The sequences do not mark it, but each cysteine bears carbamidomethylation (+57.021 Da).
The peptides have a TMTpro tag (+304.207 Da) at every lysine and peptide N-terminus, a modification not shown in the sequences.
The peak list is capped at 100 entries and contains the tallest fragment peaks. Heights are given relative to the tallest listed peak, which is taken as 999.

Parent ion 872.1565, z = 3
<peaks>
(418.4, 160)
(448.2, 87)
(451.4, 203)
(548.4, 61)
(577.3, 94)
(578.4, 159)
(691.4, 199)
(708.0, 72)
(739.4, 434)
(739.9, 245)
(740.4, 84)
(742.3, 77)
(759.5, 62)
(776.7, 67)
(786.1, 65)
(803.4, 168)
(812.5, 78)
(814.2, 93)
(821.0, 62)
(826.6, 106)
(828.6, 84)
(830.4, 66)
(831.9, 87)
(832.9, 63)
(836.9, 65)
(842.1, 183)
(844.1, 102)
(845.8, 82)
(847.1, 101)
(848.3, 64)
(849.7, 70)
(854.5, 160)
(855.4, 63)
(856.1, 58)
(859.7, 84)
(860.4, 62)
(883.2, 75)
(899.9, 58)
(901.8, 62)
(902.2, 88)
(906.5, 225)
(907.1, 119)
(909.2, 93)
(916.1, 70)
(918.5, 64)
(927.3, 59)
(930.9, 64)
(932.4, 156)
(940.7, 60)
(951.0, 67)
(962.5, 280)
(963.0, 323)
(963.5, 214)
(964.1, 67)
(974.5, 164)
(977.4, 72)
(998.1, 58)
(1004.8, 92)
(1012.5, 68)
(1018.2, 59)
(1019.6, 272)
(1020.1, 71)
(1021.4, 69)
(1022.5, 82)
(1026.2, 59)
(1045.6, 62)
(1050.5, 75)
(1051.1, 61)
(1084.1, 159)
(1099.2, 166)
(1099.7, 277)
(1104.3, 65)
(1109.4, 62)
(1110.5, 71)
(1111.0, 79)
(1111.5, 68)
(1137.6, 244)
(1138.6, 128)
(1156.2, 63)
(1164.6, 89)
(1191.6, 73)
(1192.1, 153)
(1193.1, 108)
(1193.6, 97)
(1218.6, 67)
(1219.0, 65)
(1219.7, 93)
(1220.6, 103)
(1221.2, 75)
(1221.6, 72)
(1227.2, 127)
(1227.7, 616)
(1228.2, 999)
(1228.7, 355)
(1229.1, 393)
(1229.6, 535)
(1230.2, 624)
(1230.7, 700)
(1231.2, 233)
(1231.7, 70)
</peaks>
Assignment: LCLPSFDKLELLECIR (99%)
Theoretical neutral mass: 2613.4519 Da; Share of listed intensity explained: 24%; Species: Homo sapiens; Precursor neutral mass: 2613.448 Da; Order taken from the database: P4-F6
Ions assigned: b1+ 418.4, y3+ 448.2, y4+ 577.3, b2+ 578.4, b3+ 691.4, y9++ 739.4, y6+ 803.4, b9++ 842.1, b10++ 906.5, y7+ 932.4, y13++ 962.5, b12++ or y14++ 1019.6, b6+ 1022.5, y8+ 1045.6, b13++ 1084.1, y15++ 1099.2, b7+ 1137.6, b7+ 13C 1138.6, b14++ 1164.6, b15++ 1220.6

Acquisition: Origin (species): Homo sapiens. Cleaved with trypsin. Spectra were acquired by CID fragmentation; the instrument was Orbitrap Fusion Lumos. Fragments were measured at unit resolution, so match them within 0.5 m/z.